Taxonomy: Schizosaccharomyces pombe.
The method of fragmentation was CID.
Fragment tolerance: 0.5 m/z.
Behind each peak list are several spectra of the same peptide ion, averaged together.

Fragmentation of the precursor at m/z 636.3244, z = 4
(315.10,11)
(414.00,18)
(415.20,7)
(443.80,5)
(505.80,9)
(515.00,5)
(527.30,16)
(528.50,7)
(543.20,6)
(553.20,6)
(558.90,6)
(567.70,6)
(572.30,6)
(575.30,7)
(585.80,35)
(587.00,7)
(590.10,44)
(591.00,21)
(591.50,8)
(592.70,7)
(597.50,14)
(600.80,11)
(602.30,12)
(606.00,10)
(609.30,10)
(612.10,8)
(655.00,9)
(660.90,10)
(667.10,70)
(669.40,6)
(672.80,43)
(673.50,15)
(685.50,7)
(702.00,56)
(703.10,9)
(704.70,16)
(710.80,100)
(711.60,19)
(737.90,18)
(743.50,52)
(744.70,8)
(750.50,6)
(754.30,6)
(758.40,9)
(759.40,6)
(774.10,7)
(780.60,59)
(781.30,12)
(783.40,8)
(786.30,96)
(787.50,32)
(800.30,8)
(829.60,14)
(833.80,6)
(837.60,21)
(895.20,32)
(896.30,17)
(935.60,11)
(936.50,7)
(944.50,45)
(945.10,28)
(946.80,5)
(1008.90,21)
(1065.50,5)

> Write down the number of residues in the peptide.
23 residues.

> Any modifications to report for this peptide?
Modifications to report: none.

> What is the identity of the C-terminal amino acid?
The residue is lysine (K).

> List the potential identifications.
GEQVIQVDTGIGFLDHMYHALAK
Posterior probability: 0.99

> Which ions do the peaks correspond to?
y12^2 or y6: 702.00
y20^3: 743.50
y17^2: 944.50
b12-H2O^2: 590.10
b13^2 or y18^3: 672.80
y16^2: 895.20
y18^2: 1008.90
y15^2: 837.60
b4: 414.00
b5: 527.30
y11^2: 673.50
b3: 315.10
y13^2: 758.40
b6: 655.00
y9^2: 543.20
b7: 754.30